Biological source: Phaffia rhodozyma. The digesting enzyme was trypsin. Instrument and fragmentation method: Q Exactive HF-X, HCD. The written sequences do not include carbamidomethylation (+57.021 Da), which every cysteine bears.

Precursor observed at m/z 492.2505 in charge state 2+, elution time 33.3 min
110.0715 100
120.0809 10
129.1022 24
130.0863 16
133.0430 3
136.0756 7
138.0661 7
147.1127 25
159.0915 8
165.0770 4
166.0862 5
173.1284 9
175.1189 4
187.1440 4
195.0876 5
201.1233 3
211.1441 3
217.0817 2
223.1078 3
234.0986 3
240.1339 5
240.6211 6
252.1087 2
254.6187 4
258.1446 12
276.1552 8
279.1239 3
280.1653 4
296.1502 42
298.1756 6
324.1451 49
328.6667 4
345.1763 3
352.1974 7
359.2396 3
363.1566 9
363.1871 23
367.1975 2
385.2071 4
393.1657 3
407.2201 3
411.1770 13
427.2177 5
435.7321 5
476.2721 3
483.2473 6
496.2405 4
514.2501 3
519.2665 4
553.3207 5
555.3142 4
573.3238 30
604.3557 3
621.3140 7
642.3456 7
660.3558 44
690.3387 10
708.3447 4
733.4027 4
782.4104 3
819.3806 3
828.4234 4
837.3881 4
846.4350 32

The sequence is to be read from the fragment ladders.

Precursor m/z = 492.2505, charge = 2+, neutral mass = 982.486 Da.

y series, reading in from the C-terminus, initial value water plus a proton (19.018):
y1 147.1127: +128.0949 = K
y2 276.1552: +129.0425 = E
y3 363.1871: +87.0319 = S
y4 476.2721: +113.0850 = L/I
y5 573.3238: +97.0517 = P
y6 660.3558: +87.0320 = S
y7 846.4350: +186.0792 = W
Step from the final y ion to the whole peptide (MH+): 137.06 = H

b series (read from the N-terminus; start 1.007, a proton):
b2 324.1451: +323.1378 = perhaps H + W (order unknown)
b3 411.1770: +87.0319 = S
b5 621.3140: +210.1370 = perhaps L/I + P (order unknown)
b6 708.3447: +87.0307 = S
b7 837.3881: +129.0434 = E
The whole peptide (MH+ - H2O) lies 128.10 above the last b ion, matching K

Assigned peptide HWSPLSEK, theoretical mass 982.487 Da. These steps cannot tell L from I.

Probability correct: 0.99
Fragment ions:
110.0715 → H immonium
129.1022 → y1-H2O
130.0863 → y1-NH3
147.1127 → y1
159.0915 → W immonium
173.1284 → int. LS-CO
201.1233 → int. LS
211.1441 → int. PL
217.0817 → int. SE
254.6187 → b4 2+
258.1446 → y2-H2O
276.1552 → y2
280.1653 → int. SPL-H2O
296.1502 → a2
298.1756 → int. SPL
324.1451 → b2
345.1763 → y3-H2O
363.1871 → y3
385.2071 → int. SPLS
393.1657 → b3-H2O
411.1770 → b3
427.2177 → int. PLSE
476.2721 → y4
483.2473 → precursor-H2O 2+
555.3142 → y5-H2O
573.3238 → y5
621.3140 → b5
642.3456 → y6-H2O
660.3558 → y6
690.3387 → b6-H2O
708.3447 → b6
819.3806 → b7-H2O
828.4234 → y7-H2O
837.3881 → b7
846.4350 → y7